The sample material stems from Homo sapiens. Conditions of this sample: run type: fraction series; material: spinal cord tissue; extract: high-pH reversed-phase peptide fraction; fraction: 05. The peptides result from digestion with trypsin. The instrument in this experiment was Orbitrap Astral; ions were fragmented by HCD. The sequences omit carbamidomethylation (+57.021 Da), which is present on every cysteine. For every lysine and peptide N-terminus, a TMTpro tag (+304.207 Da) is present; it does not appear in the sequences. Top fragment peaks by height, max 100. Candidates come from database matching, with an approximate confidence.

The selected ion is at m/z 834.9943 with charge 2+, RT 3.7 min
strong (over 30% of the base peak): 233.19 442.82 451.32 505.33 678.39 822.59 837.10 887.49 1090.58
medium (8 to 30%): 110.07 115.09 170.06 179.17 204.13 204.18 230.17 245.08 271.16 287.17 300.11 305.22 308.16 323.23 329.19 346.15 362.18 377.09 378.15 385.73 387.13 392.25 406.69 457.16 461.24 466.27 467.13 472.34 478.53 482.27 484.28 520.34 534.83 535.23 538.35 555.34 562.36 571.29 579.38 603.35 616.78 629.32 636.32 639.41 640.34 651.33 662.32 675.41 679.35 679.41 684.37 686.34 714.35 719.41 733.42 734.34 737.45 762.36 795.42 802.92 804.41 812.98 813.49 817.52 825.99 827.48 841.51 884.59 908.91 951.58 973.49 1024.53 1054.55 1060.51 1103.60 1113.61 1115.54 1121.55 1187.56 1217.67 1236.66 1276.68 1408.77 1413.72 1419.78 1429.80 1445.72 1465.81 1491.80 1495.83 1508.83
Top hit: SLGNGTPVTSK
Assignment confidence: 0.80
Fragment matches: 305.22 cleaved tag, 392.25 b1, 451.32 y1, 505.33 b2, 520.34 y2-H2O, 538.35 y2, 562.36 b3, 639.41 y3, 733.42 b5, 817.52 y5-H2O, 825.99 p-H2O++, 1113.61 b9-H2O